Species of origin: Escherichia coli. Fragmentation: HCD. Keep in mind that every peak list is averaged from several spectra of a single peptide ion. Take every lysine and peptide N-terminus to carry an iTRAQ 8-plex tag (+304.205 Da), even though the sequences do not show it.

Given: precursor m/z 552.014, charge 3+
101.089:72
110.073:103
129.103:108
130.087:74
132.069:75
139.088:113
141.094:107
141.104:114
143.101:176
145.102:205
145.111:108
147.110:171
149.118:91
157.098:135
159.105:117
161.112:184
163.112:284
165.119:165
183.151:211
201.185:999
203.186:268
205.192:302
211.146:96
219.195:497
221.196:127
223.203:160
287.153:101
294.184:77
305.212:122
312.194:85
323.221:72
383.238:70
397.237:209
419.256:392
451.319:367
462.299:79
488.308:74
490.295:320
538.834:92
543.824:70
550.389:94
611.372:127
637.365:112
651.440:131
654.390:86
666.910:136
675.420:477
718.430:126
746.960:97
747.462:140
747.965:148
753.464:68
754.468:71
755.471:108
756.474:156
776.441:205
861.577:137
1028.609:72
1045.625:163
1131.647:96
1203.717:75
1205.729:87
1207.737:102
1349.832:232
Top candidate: NAFRPLTVK
ID confidence: firm, 99%
Close rivals: -
Mods: only the fixed ones
Molecular formula: C62[13C]14H128N20[15N]2O18
Calculated monoisotopic mass: 1653.0187 Da
Protein: 1,4-dihydroxy-2-naphthoyl-CoA synthase (menB, P0ABU0)
Fragment ions: 294.184 int(PLT-H2O), 305.212 cleaved tag, 312.194 int(PLT), 397.237 b4++, 419.256 b1, 451.319 y1, 462.299 a2, 490.295 b2, 543.824 b7-H2O++, 550.389 y2, 637.365 b3, 651.440 y3, 776.441 b4-NH3, 861.577 y5, 1203.717 b8